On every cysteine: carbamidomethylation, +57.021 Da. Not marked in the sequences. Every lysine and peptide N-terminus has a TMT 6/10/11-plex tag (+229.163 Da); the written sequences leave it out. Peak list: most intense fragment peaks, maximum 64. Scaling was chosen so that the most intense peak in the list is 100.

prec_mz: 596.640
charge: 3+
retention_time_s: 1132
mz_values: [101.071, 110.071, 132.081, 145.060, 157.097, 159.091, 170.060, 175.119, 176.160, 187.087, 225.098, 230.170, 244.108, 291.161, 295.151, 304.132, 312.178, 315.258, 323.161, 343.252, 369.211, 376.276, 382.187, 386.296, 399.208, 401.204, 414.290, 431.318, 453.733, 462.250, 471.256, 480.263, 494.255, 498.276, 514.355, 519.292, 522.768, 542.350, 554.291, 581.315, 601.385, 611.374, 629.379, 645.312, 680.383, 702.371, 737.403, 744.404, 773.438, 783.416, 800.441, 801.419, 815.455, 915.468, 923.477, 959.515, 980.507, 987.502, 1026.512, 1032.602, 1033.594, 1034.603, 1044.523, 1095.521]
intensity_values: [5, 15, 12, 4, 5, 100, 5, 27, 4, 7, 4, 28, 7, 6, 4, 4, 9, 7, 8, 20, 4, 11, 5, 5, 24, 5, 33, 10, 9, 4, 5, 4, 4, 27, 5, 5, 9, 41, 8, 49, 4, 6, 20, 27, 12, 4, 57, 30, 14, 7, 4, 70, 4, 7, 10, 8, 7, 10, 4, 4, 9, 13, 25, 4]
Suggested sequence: LAQSN[+0.9840]GWGVM[+15.9949]VSHR (98%)
Molecular formula: C74[13C]4H123N22[15N]O23S
Monoisotopic mass: 1786.8987 Da
Intensity explained: 83%
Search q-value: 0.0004
Precursor neutral mass: 1786.898 Da
Peaks accounted for: 159.09: immonium W, 801.42: b6, 737.40: y7-CH4SO, 581.32: y5-CH4SO, 542.35: b3, 414.29: b2, 744.40: b5, 230.17: tag ion, 498.28: y4, 175.12: y1, 645.31: y5, 1044.52: b8, 399.21: y3, 629.38: b4, 343.25: b1, 110.07: immonium H, 773.44: a6, 680.38: y6-CH4SO, 987.50: b7, 923.48: y8-CH4SO, 312.18: y2, 323.16: y5^2, 959.52: a7, 244.11: GW internal, 783.42: b6-H2O, 980.51: y9-CH4SO, 315.26: a1, 611.37: b4-H2O, 291.16: y5-CH4SO^2, 157.10: GV internal, 382.19: y3-NH3, 101.07: immonium Q, 386.30: a2, 401.20: y7^2, 514.36: a3, 1026.51: b8-H2O, 304.13: GVM[+15.9949] internal, 601.39: a4, 295.15: y2-NH3, 225.10: SH internal, 480.26: y4-H2O

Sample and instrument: The sample material stems from Gallus gallus. Experimental condition: strain: specific-pathogen-free chicken; material: bursa of Fabricius; fraction: 8. Enzymatic digestion was performed using trypsin. Recorded with HCD fragmentation (instrument: Q Exactive Plus).